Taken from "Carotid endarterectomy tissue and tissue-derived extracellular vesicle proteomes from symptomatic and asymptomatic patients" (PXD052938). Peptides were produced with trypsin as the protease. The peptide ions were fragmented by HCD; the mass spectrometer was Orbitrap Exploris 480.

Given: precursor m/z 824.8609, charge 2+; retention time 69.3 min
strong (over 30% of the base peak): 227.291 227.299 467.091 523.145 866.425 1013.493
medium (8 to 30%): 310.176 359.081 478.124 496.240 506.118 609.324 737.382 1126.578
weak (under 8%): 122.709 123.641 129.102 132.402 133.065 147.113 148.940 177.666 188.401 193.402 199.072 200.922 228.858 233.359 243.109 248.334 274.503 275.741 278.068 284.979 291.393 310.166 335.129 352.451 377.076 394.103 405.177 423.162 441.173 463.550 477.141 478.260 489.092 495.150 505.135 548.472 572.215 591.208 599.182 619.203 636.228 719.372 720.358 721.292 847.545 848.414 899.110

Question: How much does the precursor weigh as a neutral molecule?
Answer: 1647.707 Da, found by subtracting 1.00728 from the m/z and multiplying the difference by 2.

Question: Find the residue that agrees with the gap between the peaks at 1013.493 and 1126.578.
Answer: A residue mass of 113.084, that of leucine or isoleucine (L/I), matches the observed gap of 113.085.

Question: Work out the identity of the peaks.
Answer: b4 = 523.145, y8 = 1013.493, y7 = 866.425, y4 = 496.240, y9 = 1126.578, b4-NH3 = 506.118, y5 = 609.324, y6 = 737.382, y2 = 310.176, b4-H2O = 505.135, b3 = 394.103, b5 = 636.228, y6-NH3 = 720.358, y1 = 147.113, b5-NH3 = 619.203, y7-H2O = 848.414, b2 = 243.109, b3-NH3 = 377.076, y1-H2O = 129.102, a4 = 495.150, FEQ internal = 405.177, y6-H2O = 719.372

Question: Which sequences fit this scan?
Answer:
  QNC(+47.98)ELFEQLGEYK	90%